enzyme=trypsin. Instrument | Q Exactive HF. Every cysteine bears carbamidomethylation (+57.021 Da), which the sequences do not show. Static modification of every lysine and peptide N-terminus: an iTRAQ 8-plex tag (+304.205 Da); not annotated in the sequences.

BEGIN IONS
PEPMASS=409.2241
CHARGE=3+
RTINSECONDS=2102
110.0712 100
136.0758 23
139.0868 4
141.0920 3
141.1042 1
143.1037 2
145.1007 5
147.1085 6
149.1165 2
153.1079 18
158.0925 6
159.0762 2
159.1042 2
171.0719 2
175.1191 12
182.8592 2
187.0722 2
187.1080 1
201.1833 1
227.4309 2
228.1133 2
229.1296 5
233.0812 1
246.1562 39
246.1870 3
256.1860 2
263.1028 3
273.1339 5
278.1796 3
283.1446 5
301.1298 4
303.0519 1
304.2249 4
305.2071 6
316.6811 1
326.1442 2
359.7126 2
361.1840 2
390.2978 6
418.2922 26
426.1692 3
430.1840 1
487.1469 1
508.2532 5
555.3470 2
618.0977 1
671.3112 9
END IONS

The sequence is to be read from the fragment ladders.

Precursor m/z 409.2241 at 3+ works out to 1224.650 Da neutral mass.

Starting from water plus a proton (19.018), the y series reads from the C-terminus:
y1 175.1191: +156.1013 = R
y2 246.1562: +71.0371 = A
y3 361.1840: +115.0278 = D
y4 508.2532: +147.0692 = F
y5 671.3112: +163.0580 = Y
End of the y ladder to MH+: 554.35 = a gap that could be H + L/I, after taking off the terminal +304.21

Start at 1.007 (a proton) and follow the b series from the N-terminus:
b1 418.2922: +417.2849 = L/I with the terminal +304.21
b2 555.3470: +137.0548 = H

Match = LHYFDAR, mass (calc.) = 1224.656 Da. The masses do not tell L from I, so that choice is not read from the ladders.

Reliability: secure, 99%
Marked peaks:
  110.0712 H immonium
  136.0758 Y immonium
  158.0925 y1-NH3
  159.0762 internal-DA-CO
  175.1191 y1
  187.0722 internal-DA
  229.1296 y2-NH3
  246.1562 y2
  263.1028 internal-FD
  273.1339 internal-HY-CO
  278.1796 b2^2
  301.1298 internal-HY
  359.7126 b3^2
  361.1840 y3
  390.2978 a1
  418.2922 b1
  508.2532 y4
  555.3470 b2
  671.3112 y5